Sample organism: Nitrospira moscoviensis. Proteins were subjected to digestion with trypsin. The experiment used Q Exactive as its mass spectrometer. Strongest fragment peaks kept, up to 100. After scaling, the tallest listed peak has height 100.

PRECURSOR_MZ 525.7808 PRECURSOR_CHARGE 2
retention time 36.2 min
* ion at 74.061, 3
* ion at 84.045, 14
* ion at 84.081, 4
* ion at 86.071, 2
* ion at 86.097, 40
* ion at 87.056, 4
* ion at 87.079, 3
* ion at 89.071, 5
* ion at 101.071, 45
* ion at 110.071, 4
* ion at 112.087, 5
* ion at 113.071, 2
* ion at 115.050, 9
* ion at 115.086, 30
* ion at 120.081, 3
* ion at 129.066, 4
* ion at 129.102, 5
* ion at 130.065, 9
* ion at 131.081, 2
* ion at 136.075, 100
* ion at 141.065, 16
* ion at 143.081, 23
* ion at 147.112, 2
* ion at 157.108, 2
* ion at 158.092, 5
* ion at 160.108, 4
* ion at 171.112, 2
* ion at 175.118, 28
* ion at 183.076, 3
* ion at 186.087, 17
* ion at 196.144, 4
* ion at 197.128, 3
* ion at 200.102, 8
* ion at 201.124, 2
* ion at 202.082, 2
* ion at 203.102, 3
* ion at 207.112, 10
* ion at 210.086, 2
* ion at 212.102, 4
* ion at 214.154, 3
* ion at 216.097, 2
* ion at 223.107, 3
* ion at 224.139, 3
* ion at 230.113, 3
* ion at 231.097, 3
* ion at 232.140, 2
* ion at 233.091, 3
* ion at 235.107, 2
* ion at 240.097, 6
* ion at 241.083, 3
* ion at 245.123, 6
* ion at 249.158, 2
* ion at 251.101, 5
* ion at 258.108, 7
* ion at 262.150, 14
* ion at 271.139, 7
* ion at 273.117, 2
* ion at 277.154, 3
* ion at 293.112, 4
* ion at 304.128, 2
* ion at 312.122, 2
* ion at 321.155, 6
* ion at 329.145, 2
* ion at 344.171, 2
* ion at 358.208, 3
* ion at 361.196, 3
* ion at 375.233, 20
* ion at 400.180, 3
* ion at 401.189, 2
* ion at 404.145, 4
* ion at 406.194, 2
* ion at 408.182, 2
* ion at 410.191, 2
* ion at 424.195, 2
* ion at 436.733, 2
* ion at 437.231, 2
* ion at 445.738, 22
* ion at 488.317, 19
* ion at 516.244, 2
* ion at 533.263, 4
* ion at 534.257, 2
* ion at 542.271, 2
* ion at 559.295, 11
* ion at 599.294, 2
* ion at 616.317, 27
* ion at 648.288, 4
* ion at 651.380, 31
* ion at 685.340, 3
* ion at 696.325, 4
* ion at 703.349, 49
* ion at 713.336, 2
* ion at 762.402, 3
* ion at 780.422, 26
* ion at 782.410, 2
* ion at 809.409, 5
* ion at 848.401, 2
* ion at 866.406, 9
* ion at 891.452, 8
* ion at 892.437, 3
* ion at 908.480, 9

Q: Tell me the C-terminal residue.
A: Residue: arginine (R).

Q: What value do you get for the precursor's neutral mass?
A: Neutral mass: 1049.547 Da; formula: (m/z − 1.00728) × 2.

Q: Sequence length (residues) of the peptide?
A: Length: 9 residues.

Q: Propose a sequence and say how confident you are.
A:
1. AAQEYLLSR [0.99]

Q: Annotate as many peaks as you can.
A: immonium Y = 136.075; immonium Q = 101.071; immonium L/I = 86.097; y5 = 651.380; a2 = 115.086; y1 = 175.118; y6 = 780.422; b2 = 143.081; y7-H2O²⁺ = 445.738; y3 = 375.233; y4 = 488.317; y2 = 262.150; immonium E-H2O = 84.045; y7 = 908.480; y7-NH3 = 891.452; internal AQ = 200.102; internal QE = 258.108; b3 = 271.139; internal QE-H2O = 240.097; y2-NH3 = 245.123; y1-NH3 = 158.092; immonium R-NH3 = 112.087; internal EY = 293.112; internal YL = 277.154; b4 = 400.180; y3-NH3 = 358.208; internal QE-CO = 230.113; internal YL-CO = 249.158; internal AQE = 329.145; y1-H2O = 157.108; internal QEYL = 534.257; internal LS = 201.124; internal EYL = 406.194
Further peaks fit a co-eluting peptide: GGAYSGPTWR, charge 2, m/z 526.25; its peaks: b2 = 115.050; b3 = 186.087; y2 = 361.196; y4 = 559.295; y5 = 616.317; y6 = 703.349; y7 = 866.406